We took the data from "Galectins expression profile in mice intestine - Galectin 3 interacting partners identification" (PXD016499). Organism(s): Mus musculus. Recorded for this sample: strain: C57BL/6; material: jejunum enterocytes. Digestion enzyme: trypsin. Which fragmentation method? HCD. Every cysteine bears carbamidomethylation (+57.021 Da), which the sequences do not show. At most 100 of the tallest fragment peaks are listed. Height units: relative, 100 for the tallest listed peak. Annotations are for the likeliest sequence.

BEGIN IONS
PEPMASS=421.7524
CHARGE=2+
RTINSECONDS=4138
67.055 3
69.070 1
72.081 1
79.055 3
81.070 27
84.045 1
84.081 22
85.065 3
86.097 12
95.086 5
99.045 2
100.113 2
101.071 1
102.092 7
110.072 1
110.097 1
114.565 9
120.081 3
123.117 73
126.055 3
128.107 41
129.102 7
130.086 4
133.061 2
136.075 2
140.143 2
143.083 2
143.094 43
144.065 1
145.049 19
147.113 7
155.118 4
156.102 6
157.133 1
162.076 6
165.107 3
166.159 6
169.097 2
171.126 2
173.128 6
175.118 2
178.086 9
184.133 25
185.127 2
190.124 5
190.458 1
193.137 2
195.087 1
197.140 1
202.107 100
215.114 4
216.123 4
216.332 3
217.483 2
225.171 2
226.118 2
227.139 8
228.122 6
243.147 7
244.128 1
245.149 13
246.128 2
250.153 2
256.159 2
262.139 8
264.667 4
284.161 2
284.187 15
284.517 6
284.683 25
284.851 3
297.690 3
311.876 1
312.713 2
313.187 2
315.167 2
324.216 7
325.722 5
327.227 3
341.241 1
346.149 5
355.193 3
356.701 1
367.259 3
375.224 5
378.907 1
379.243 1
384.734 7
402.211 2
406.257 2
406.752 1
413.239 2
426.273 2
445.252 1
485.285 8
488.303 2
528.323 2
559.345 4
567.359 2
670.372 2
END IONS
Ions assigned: [(84.045, "imm Q-NH3"), (84.081, "imm K-NH3"), (86.097, "imm L/I"), (101.071, "imm Q"), (128.107, "a1+"), (129.102, "y1-H2O+"), (130.086, "y1-NH3+"), (147.113, "y1+"), (156.102, "b1+"), (244.128, "y2-H2O+"), (262.139, "y2+"), (284.161, "b2+"), (355.193, "b3+"), (375.224, "y3+"), (413.239, "precursor-NH3++"), (488.303, "y4+"), (559.345, "y5+"), (670.372, "y6-NH3+")]
Proposed peptide: (ac)-IQALLDK (uncertain, 40%)